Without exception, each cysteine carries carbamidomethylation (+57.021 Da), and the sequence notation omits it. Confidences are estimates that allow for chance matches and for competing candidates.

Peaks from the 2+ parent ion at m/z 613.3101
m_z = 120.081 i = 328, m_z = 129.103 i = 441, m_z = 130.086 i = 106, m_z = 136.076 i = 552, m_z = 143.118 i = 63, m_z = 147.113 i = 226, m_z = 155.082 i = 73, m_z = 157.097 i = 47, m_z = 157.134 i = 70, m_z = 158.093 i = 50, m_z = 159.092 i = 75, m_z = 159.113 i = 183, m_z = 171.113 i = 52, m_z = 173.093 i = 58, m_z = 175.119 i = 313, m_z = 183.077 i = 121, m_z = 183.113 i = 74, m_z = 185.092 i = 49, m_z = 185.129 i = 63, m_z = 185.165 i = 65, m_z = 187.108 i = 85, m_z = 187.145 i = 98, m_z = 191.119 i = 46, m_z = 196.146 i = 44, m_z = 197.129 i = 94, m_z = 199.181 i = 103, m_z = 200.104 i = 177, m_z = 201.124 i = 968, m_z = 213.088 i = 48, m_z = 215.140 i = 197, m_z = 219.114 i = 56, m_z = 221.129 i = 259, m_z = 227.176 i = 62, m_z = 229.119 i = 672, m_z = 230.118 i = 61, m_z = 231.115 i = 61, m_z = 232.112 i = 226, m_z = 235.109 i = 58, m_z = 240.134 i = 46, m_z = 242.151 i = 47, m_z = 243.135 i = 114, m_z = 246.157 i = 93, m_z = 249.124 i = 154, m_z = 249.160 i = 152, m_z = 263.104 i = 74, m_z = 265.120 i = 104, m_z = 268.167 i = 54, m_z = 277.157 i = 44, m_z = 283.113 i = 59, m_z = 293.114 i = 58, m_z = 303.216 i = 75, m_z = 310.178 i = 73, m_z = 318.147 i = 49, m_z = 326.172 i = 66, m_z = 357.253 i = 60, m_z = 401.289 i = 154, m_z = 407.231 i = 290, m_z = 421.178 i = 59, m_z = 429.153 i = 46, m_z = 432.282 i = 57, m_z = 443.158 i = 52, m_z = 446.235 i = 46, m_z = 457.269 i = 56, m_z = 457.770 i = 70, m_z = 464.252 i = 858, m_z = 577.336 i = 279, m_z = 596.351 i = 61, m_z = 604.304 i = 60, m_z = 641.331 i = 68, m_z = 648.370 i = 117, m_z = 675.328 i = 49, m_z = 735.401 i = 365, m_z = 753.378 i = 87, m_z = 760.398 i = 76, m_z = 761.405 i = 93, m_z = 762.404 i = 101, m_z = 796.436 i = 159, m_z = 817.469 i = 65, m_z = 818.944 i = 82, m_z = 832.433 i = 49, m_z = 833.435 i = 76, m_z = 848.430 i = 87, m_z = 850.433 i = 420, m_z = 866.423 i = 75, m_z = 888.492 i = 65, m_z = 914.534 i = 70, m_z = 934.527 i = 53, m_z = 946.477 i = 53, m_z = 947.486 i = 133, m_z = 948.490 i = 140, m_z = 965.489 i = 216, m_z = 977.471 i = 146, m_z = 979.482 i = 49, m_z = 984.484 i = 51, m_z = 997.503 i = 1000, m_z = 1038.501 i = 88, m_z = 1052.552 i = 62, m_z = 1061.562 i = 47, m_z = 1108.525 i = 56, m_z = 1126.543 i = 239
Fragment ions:
147.113 y1
310.178 y2
407.231 y3
464.252 y4
577.336 y5
648.370 y6
735.401 y7
850.433 y8
997.503 y9
1126.543 y10
229.119 b2
129.103 y1-H2O
130.086 y1-NH3
1108.525 y10-H2O
201.124 a2
604.304 prec-H2O^2+
143.118 internal IG-CO
155.082 internal GP
157.134 internal AI-CO
171.113 internal IG
185.129 internal AI
235.109 internal FN(+0.98)-CO
242.151 internal AIG
263.104 internal FN(+0.98)
268.167 internal IGP
318.147 internal GPY
120.081 imm(F)
136.076 imm(Y)
Candidate: VQ(+0.98)FN(+0.98)SAIGPYK
Match probability: 99%
Modified residues: deamidation on Q2 and deamidation on N4 | Calculated mass: 1224.6027 Da | Error: +2.4 ppm | Neutral mass: 1224.606 Da | Residues the ladder does not order: none

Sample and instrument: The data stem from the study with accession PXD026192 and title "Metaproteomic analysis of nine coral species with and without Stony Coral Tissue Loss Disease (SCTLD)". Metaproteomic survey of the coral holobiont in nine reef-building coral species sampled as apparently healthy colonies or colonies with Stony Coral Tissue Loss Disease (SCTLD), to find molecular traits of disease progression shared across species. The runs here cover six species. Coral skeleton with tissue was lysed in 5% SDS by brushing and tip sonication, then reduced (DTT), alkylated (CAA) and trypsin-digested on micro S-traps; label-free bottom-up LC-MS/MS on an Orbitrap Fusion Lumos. Conditions of this sample: organism: Pseudodiploria clivosa; material: coral nubbin (tissue with skeleton). Proteolysis was carried out with trypsin. Mass spectrometer: Orbitrap Fusion Lumos.